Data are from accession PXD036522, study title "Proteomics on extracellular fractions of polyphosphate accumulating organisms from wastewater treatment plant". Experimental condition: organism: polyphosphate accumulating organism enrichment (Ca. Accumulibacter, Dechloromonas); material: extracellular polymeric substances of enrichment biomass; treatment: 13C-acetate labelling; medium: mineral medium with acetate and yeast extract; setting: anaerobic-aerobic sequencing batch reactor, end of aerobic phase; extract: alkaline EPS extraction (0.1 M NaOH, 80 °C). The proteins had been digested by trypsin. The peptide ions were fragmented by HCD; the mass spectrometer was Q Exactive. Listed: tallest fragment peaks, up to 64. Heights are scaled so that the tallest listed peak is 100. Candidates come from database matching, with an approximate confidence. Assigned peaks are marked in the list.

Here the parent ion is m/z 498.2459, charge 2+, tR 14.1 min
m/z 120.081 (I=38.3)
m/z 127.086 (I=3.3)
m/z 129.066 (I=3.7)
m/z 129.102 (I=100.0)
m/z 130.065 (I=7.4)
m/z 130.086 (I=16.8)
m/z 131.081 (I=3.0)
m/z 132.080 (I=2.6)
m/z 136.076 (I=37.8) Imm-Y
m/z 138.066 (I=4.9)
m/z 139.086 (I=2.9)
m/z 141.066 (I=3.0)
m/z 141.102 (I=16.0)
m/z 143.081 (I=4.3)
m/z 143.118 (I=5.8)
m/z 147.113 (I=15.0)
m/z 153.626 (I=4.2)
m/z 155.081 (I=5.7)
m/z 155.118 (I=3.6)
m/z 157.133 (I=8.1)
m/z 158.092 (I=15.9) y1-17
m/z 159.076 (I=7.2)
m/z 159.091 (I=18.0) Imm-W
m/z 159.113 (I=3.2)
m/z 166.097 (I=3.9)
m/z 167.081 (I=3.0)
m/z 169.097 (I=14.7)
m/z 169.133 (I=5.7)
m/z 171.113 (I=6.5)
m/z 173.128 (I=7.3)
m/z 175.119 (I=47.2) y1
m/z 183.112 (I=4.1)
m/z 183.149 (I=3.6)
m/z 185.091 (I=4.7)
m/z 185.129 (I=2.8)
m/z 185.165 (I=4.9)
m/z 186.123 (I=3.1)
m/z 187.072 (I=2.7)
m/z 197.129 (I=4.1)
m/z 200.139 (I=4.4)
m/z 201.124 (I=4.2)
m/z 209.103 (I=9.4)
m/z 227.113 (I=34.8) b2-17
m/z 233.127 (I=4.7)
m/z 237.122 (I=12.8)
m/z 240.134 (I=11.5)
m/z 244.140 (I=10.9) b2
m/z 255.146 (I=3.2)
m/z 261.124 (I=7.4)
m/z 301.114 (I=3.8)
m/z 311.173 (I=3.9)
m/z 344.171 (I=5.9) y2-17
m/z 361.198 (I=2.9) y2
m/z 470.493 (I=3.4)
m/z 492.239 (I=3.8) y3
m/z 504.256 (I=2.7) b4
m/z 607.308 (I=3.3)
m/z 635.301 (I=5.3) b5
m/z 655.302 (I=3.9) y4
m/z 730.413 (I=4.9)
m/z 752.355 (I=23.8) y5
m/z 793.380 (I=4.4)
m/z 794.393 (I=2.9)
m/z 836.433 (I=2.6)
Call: SRPYMWR
Posterior probability: 0.99
Mods: none
Monoisotopic mass: 994.4807 Da
Precursor error: -3.5 ppm
Matched intensity: 34%
Bond coverage: 5 of 6
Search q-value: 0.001